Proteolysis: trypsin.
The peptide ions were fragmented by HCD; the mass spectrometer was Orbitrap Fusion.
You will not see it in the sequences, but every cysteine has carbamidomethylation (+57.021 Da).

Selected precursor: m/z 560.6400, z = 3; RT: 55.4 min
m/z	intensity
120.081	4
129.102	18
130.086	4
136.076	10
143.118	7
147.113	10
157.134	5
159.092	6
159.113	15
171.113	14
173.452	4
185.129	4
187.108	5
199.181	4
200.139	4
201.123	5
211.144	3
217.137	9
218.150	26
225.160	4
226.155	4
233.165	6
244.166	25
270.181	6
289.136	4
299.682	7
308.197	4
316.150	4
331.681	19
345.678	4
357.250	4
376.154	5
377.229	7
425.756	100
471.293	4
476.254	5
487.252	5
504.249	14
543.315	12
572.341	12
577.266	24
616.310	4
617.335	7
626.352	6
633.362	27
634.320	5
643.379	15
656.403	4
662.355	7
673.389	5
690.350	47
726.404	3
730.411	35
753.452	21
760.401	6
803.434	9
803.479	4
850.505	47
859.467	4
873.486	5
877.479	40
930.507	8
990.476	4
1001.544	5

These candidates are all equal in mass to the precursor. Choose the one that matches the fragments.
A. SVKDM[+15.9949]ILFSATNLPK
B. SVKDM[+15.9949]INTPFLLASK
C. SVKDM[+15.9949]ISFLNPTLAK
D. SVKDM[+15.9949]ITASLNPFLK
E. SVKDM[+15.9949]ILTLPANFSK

(A)

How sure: 99%
Peak labels: 147.11: y1; 244.17: y2; 357.25: y3; 471.29: y4; 572.34: y5; 643.38: y6; 730.41: y7; 877.48: y8; 187.11: b2; 577.27: b5; 289.14: b5++; 690.35: b6; 345.68: b6++; 803.43: b7; 129.10: y1-H2O; 130.09: y1-NH3; 226.16: y2-H2O; 626.35: y6-NH3; 859.47: y8-H2O; 617.34: y11-NH3++; 159.11: a2; 662.36: a6; 376.15: DM[+15.9949]I internal; 504.25: KDM[+15.9949]I internal; 120.08: Imm-F
Likely co-fragmented peptide: LGVPPLPLDAK [z=2] - 171.11: b2; 218.15: y2; 270.18: b3; 543.32: y5; 656.40: y6; 753.45: y7; 850.51: y8